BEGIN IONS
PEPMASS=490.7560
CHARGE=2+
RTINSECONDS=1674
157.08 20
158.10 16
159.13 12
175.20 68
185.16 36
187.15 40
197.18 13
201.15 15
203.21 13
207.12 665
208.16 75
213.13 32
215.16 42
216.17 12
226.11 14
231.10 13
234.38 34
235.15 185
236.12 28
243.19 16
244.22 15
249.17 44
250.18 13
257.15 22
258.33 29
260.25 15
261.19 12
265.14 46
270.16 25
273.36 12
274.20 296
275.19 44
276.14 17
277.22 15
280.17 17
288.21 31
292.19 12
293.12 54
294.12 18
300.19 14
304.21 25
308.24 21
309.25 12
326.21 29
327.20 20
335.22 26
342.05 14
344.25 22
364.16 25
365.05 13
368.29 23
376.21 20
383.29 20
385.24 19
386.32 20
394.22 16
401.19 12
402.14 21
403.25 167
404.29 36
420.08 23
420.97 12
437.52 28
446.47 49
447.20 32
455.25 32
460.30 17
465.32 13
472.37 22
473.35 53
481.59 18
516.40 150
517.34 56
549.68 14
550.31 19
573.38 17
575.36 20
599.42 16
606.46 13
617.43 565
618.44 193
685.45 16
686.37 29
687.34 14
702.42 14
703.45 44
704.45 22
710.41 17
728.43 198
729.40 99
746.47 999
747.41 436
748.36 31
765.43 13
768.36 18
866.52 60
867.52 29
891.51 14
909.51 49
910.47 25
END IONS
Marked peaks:
175.20 y1 +R
274.20 y2 +V
403.25 y3 +E
516.40 y4 +I
617.43 y5 +T
746.47 y6 +E
909.51 y7 +Y
455.25 y7^2
235.15 b2 +AY
364.16 b3 +E
728.43 y6-18
447.20 b4-18
207.12 a2
404.29 y3+i
517.34 y4+i
618.44 y5+i
747.41 y6+i
910.47 y7+i
Proposed peptide: AYETIEVR
Match confidence: 0.99
Molecular formula: C43H69N11O15; Calculated mass: 979.4975 Da; Order not fixed by the main ion series: none

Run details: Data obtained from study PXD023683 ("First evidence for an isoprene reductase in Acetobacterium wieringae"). Sample conditions: organism: enrichment culture (Acetobacterium wieringae and Comamonas sp.); material: cells; medium: H2/bicarbonate minimal medium; treatment: no isoprene; time: 10 days. Protein cleavage by trypsin. Instrument: Orbitrap Fusion Lumos (fragmentation by HCD). Expect fragment mass errors of up to 0.5 m/z.